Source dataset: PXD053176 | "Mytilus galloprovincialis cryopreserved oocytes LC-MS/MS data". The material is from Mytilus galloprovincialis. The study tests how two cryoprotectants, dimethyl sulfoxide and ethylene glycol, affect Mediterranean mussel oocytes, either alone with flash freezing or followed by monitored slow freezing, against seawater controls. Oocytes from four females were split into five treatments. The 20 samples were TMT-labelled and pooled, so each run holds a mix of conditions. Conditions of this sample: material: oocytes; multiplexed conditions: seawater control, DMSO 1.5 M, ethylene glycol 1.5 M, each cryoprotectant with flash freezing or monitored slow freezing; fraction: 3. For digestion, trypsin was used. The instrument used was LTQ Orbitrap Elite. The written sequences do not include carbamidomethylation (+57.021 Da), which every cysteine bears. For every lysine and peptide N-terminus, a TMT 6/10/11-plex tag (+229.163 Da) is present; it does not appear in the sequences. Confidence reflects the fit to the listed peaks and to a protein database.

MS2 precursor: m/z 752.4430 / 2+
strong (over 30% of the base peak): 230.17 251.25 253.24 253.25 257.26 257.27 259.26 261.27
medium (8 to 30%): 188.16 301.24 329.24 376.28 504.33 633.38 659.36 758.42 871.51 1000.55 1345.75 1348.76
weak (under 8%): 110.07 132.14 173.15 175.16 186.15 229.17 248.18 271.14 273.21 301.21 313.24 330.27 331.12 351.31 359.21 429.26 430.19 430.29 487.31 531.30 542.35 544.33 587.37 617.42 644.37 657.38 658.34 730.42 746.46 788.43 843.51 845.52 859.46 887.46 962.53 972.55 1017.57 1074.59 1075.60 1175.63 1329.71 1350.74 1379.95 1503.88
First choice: VTGGDVLEQK (near certain, 99%)
Chemical formula: C60[13C]8H116N14[15N]2O21; Theoretical neutral mass: 1502.8710 Da; Mass error: +0.3 ppm; Matched intensity: 32%; Bonds covered: 9 of 9; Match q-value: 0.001; Protein: Wolfamin (MGAL_10B060138, A0A8B6EXV9); Stretches of unproven order: none
Identified fragments:
m/z 230.17: cleaved tag
m/z 659.36: b5
m/z 301.24: a1
m/z 376.28: y1
m/z 758.42: b6
m/z 329.24: b1
m/z 504.33: y2
m/z 1000.55: b8
m/z 633.38: y3
m/z 871.51: b7
m/z 1503.88: precursor
m/z 1175.63: y9
m/z 487.31: b3
m/z 430.29: b2
m/z 845.52: y5
m/z 746.46: y4
m/z 972.55: a8
m/z 1075.60: y8 iso1
m/z 544.33: b4
m/z 1017.57: y7
m/z 1074.59: y8
m/z 730.42: a6
m/z 843.51: a7